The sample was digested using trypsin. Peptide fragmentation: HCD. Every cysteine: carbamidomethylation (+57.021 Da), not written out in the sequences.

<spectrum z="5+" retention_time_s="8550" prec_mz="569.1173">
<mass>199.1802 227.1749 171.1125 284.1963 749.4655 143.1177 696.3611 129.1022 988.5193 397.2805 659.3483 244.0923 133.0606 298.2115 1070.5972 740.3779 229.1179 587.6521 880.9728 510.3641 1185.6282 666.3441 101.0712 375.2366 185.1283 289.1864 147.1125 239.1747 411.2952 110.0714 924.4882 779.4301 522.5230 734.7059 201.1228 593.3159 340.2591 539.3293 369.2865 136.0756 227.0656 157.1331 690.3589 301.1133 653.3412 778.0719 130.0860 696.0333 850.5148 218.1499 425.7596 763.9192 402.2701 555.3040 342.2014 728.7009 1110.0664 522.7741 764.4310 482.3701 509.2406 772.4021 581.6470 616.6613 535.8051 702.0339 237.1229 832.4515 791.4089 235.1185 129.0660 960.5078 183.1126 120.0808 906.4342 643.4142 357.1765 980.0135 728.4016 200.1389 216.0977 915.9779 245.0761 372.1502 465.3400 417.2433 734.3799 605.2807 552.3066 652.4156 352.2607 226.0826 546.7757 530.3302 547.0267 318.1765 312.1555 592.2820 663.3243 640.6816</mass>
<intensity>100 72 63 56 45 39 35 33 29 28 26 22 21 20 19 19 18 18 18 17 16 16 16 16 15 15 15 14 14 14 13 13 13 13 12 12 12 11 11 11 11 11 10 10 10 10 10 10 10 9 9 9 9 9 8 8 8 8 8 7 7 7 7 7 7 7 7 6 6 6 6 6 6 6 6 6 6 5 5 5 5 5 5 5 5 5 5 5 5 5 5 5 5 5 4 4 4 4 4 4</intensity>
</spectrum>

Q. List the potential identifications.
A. VALLLLDQGASPHAAAKN[+0.9840]GYTPLHIAAK, 99%

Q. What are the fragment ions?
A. 101.0712 imm Q, 110.0714 imm H, 129.0660 internal GA, 129.1022 y_1-18, 130.0860 y_1-17, 136.0756 imm Y, 143.1177 a_2, 147.1125 y_1, 157.1331 internal AL-28, 171.1125 b_2, 185.1283 internal AL, 199.1802 internal LL-28, 200.1389 y_2-18, 201.1228 y_2-17, 216.0977 internal GAS, 218.1499 y_2, 227.1749 internal LL, 229.1179 internal LD, 235.1185 internal PH, 244.0923 internal DQ, 284.1963 b_3, 289.1864 y_3, 298.2115 internal ALL, 301.1133 internal DQG, 340.2591 internal LLL, 342.2014 internal LLD, 357.1765 internal LDQ, 369.2865 a_4, 372.1502 internal DQGA, 375.2366 y_7^2+, 397.2805 b_4, 402.2701 y_4, 411.2952 internal ALLL, 417.2433 y_8-17^2+, 425.7596 y_8^2+, 482.3701 a_5, 510.3641 b_5, 535.8051 y_10^2+, 539.3293 y_5, 555.3040 y_16^3+, 587.6521 y_17^3+, 593.3159 y_11^2+, 616.6613 y_18^3+, 652.4156 y_6, 659.3483 y_20^3+, 702.0339 y_21^3+, 728.4016 y_14^2+, 740.3779 y_22^3+, 749.4655 y_7, 763.9192 y_15^2+, 778.0719 y_23^3+, 832.4515 y_16^2+, 850.5148 y_8, 880.9728 y_17^2+, 915.9779 y_18-17^2+, 924.4882 y_18^2+, 980.0135 y_20-17^2+, 988.5193 y_20^2+, 1070.5972 y_10, 1110.0664 y_22^2+, 1185.6282 y_11